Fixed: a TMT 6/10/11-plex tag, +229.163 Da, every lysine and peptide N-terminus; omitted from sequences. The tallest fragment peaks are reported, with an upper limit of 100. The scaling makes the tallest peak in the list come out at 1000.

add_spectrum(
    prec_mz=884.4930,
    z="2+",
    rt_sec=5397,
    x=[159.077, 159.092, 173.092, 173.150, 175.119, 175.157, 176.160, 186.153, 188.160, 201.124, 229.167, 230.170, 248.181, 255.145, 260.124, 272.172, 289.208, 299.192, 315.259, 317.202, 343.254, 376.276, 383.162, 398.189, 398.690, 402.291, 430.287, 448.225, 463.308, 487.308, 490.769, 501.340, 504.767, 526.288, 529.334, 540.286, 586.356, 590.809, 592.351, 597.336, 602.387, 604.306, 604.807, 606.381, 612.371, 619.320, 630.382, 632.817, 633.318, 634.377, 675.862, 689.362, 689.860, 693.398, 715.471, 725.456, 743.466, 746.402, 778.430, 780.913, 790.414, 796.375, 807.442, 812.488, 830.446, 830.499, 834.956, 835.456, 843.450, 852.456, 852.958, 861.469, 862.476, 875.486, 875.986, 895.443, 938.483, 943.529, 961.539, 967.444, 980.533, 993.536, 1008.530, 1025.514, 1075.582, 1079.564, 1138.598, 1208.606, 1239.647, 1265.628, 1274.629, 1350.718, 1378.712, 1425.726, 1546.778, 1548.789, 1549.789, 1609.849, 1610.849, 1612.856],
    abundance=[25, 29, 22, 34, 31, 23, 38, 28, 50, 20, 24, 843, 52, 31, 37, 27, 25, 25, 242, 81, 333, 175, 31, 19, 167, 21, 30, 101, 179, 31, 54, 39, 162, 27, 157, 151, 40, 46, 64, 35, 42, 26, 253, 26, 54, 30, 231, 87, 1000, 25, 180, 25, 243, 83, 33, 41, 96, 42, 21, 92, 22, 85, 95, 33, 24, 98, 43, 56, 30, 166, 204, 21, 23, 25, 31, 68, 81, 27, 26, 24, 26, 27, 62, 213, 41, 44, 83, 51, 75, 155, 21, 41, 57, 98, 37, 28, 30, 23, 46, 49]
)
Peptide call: IWTISMNTESK, 99%
PTMs: only the fixed ones
Elemental formula: C73[13C]8H132N16[15N]2O23S
Monoisotopic mass: 1766.9643 Da
Precursor error: +4.1 ppm
Matched intensity: 42%
Protein: 1-acylglycerol-3-phosphate O-acyltransferase ABHD5 (puml, Q5U191)
Position in protein: 101-111
Protein's organism: Drosophila melanogaster
Observed mass: 1766.971 Da
Order not shown by the fragments: none
Fragment ions:
y1+	376.276
y2+	463.308
y3+	592.351
y4+	693.398
y5+	807.442
y6+	938.483
y7+	1025.514
y8+	1138.598
y9+	1239.647
y10+	1425.726
b1+	343.254
b2+	529.334
b3+	630.382
b4+	743.466
b5+	830.499
b6+	961.539
b7+	1075.582
y5-NH3+	790.414
b3-H2O+	612.371
b4-H2O+	725.456
b5-H2O+	812.488
b6-H2O+	943.529
a1+	315.259
a2+	501.340
a3+	602.387
a4+	715.471
prec-H2O++	875.486
W immonium	159.092
tag ion	230.170
prec-H2O++ 13C	875.986

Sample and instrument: The sample material stems from Drosophila melanogaster. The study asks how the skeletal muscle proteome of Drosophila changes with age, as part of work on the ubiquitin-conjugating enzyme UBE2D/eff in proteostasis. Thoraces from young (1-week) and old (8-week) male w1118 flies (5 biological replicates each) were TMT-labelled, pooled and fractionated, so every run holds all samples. Recorded for this sample: run type: fraction series; strain: w1118; material: thorax (skeletal muscle), male; mixed conditions: age 1 week and 8 weeks; fraction: 15. Digested with trypsin. Measured on Orbitrap Fusion (HCD).